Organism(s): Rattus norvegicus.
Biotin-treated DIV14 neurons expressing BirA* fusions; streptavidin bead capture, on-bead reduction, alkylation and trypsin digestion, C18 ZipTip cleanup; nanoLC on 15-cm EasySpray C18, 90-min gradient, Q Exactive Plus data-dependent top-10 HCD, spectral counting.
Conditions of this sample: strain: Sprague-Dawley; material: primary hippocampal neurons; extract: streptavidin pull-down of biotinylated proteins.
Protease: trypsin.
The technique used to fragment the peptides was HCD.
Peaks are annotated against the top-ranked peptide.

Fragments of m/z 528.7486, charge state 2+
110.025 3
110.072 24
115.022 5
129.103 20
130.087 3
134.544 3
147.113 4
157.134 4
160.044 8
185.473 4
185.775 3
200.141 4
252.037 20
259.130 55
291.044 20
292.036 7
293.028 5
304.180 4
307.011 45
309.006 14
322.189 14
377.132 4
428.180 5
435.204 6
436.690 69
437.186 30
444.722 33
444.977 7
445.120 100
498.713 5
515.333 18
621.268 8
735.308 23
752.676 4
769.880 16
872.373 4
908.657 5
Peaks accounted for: 110.072 = immonium H, 129.103 = y1-18, 130.087 = y1-17, 147.113 = y1, 157.134 = a2, 304.180 = b3-18, 322.189 = b3, 428.180 = y7-17(2+), 435.204 = y3, 436.690 = y7(2+), 621.268 = y5, 735.308 = y6, 872.373 = y7
First choice: ALHNADC[Carbamidomethyl]QK
Estimated confidence: 99%
Not ruled out: none close
PTMs: carbamidomethylation on C7
Molecular formula: C42H69N15O15S
Calculated mass: 1055.4818 Da
Precursor error: +0.8 ppm
Matched intensity: 31%
Bonds covered: 5 of 8
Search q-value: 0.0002